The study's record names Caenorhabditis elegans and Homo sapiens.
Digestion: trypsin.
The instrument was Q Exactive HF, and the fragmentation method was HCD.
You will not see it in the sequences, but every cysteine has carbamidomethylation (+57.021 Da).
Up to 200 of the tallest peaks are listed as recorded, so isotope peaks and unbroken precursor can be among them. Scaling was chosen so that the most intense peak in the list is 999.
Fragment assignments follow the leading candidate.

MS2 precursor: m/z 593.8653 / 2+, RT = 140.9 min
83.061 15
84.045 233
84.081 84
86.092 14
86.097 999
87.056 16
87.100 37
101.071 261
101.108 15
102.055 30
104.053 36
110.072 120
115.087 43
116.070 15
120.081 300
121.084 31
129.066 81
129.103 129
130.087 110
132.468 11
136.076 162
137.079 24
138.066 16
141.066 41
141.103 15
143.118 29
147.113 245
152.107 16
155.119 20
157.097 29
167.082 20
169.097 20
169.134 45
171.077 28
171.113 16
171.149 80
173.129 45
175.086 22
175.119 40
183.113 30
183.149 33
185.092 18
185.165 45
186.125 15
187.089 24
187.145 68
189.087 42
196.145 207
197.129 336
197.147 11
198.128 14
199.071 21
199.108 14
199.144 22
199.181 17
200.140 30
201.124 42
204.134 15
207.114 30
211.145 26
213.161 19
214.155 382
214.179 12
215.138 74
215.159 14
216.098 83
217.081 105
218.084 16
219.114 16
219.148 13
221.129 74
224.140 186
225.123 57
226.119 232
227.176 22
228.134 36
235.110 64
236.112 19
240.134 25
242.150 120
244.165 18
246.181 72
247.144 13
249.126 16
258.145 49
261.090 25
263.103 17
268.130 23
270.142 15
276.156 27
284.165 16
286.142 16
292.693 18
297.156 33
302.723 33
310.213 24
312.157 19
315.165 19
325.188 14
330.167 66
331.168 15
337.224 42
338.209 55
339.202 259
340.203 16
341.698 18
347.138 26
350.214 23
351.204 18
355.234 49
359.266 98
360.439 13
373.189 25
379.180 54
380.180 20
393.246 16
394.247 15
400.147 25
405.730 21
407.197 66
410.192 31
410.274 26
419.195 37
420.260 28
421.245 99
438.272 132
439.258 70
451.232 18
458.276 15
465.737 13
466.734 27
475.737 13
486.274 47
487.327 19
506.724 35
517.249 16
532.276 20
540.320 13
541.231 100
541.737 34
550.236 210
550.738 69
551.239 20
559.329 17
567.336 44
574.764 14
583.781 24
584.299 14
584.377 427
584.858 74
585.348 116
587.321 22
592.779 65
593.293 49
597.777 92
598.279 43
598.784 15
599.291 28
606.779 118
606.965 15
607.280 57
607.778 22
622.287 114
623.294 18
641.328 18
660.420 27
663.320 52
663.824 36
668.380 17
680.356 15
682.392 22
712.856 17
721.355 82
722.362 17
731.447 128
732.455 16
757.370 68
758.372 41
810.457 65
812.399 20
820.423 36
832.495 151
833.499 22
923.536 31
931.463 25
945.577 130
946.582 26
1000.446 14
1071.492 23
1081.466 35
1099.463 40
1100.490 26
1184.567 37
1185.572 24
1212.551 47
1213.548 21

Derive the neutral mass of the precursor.
Multiplying (m/z − 1.00728) by 2 gives a neutral mass of 1185.716 Da.

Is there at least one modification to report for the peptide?
None to report.

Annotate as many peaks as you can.
mz,ion
147.11,y1 +K
246.18,y2 +V
359.27,y3 +L
487.33,y4 +Q
584.38,y5 +P
292.69,y5^2
731.45,y6 +F
832.50,y7 +T
945.58,y8 +L
242.15,b2 +QL
355.23,b3 +L
129.10,y1-18
130.09,y1-17
224.14,b2-18
225.12,b2-17
337.22,b3-18
338.21,b3-17
438.27,b4-18
439.26,b4-17
682.39,b6-18
810.46,b7-18
923.54,b8-18
101.07,a1
214.16,a2
584.86,prec-18^2
585.35,prec-17^2
185.17,int LV-28
187.15,int LT-28
197.13,int LT-18
199.18,int LL-28
213.16,int LV
215.14,int LT
221.13,int TF-28
226.12,int PQ
227.18,int LL
249.13,int TF
339.20,int PQL
373.19,int FPQ
486.27,int FPQL
84.05,Imm-Q-17
84.08,Imm-K-17
86.10,Imm-L/I
101.11,Imm-K
120.08,Imm-F
87.10,Imm-L/I 13C
121.08,Imm-F 13C
215.16,a2 13C
340.20,int PQL 13C
732.46,y6 13C
833.50,y7 13C
946.58,y8 13C

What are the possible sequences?
QLLTFPQLVK (confidence 99%)

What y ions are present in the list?
y1, y2, y3, y4, y5, y6, y7 and y8.

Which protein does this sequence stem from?
J domain-containing protein (dnj-29, Q9U1V9, Caenorhabditis elegans), residues 660 to 669.

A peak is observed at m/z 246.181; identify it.
The ion y2 accounts for m/z 246.181: the last 2 residues (VK), charge 1+.

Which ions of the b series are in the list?
b2 and b3.